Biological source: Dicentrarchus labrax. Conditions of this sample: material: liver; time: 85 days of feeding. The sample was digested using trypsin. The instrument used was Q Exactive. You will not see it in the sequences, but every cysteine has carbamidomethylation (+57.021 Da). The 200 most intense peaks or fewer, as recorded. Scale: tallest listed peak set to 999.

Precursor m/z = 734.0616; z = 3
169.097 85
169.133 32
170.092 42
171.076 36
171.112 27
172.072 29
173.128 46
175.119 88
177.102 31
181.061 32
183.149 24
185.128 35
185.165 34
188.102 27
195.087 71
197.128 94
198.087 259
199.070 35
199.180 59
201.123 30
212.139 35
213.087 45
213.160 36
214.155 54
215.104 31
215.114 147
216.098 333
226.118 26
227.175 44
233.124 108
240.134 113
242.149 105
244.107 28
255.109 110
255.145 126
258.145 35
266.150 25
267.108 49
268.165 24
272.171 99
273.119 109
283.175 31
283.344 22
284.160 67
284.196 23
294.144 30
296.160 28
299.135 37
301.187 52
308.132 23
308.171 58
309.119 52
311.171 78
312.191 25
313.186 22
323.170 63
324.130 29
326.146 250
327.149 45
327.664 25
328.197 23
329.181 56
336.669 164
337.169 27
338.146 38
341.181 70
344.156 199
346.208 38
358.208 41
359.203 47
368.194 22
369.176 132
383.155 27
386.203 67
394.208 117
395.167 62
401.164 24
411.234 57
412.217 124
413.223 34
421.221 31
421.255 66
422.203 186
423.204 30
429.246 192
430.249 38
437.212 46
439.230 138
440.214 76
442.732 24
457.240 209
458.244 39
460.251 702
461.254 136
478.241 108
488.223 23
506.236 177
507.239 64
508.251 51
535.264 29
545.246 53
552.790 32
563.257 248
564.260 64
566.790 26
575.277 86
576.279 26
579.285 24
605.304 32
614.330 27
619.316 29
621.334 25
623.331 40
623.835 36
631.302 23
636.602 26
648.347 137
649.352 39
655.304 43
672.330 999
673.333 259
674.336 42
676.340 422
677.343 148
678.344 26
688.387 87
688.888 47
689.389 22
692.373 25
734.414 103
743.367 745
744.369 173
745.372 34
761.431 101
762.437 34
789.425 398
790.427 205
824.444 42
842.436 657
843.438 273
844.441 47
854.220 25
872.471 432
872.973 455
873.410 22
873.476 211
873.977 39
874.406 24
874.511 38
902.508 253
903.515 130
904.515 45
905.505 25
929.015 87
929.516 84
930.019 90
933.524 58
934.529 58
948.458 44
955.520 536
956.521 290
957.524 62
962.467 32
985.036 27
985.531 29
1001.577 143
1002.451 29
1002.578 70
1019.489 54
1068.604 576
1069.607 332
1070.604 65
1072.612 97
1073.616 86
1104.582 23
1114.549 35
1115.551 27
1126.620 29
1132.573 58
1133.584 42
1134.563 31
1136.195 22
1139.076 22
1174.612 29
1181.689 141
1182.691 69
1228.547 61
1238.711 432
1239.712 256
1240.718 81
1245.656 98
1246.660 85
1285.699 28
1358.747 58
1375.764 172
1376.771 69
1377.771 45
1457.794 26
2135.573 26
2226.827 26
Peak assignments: [(175.119, "y1 +R"), (272.171, "y2 +P"), (359.203, "y3 +S"), (460.251, "y4 +T"), (575.277, "y5 +D"), (672.330, "y6 +P"), (336.669, "y6²⁺"), (743.367, "y7 +A"), (842.436, "y8 +V"), (955.520, "y9 +I"), (1068.604, "y10 +I"), (1181.689, "y11 +I"), (1238.711, "y12 +G"), (1375.764, "y13 +H"), (688.387, "y13²⁺"), (872.471, "y17²⁺"), (929.015, "y18²⁺ +L"), (216.098, "b3 +AGS"), (344.156, "b4 +Q"), (457.240, "b5 +L"), (962.467, "b10"), (1019.489, "b11 +G"), (1132.573, "b12 +I"), (566.790, "b12²⁺"), (1245.656, "b13 +I"), (623.331, "b13²⁺"), (1358.747, "b14 +I"), (255.145, "y2-NH3"), (655.304, "y6-NH3"), (327.664, "y6-H2O²⁺"), (198.087, "b3-H2O"), (326.146, "b4-H2O"), (439.230, "b5-H2O"), (440.214, "b5-NH3"), (614.330, "b13-H2O²⁺"), (188.102, "a3"), (429.246, "a5"), (1104.582, "a12"), (169.097, "int PA"), (171.112, "int GI"), (185.165, "int IV-CO"), (195.087, "int HG"), (199.180, "int II-CO"), (213.087, "int PD"), (213.160, "int IV"), (214.155, "int QL-CO"), (227.175, "int II"), (240.134, "int PAA"), (242.149, "int QL"), (255.109, "int GSQ-H2O"), (267.108, "int EH"), (268.165, "int VAP"), (273.119, "int GSQ"), (284.196, "int GII"), (308.171, "int HGI"), (311.171, "int SQL-H2O"), (324.130, "int EHG"), (329.181, "int SQL"), (338.146, "int AEH"), (369.176, "int PAAE"), (386.203, "int GSQL"), (395.167, "int AEHG"), (401.164, "int PDTS"), (421.255, "int HGII"), (437.212, "int EHGI"), (506.236, "int PAAEH"), (563.257, "int PAAEHG"), (327.149, "b4-H2O iso1"), (337.169, "y6²⁺ iso1"), (430.249, "a5 iso1"), (458.244, "b5 iso1"), (461.254, "y4 iso1"), (507.239, "int PAAEH iso1"), (564.260, "int PAAEHG iso1"), (576.279, "y5 iso1"), (623.835, "b13²⁺ iso1"), (673.333, "y6 iso1"), (674.336, "y6 iso2"), (688.888, "y13²⁺ iso1"), (689.389, "y13²⁺ iso2"), (744.369, "y7 iso1"), (745.372, "y7 iso2"), (843.438, "y8 iso1"), (844.441, "y8 iso2"), (872.973, "y17²⁺ iso1"), (873.476, "y17²⁺ iso2"), (873.977, "y17²⁺ iso3"), (929.516, "y18²⁺ iso1"), (930.019, "y18²⁺ iso2"), (956.521, "y9 iso1"), (957.524, "y9 iso2"), (1069.607, "y10 iso1"), (1070.604, "y10 iso2"), (1133.584, "b12 iso1"), (1182.691, "y11 iso1"), (1239.712, "y12 iso1"), (1240.718, "y12 iso2"), (1246.660, "b13 iso1"), (1376.771, "y13 iso1"), (1377.771, "y13 iso2")]
ID: AGSQLPAAEHGIIIVAPDTSPR
Probability correct: 0.99
Not ruled out: nothing close
Mods: none; Elemental formula: C96H158N28O31; Cleavages seen: 16 of 21; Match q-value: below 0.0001; Protein: S-formylglutathione hydrolase (esd, A0A8P4K8E5); Protein positions: 77-98; Protein's organism: Dicentrarchus labrax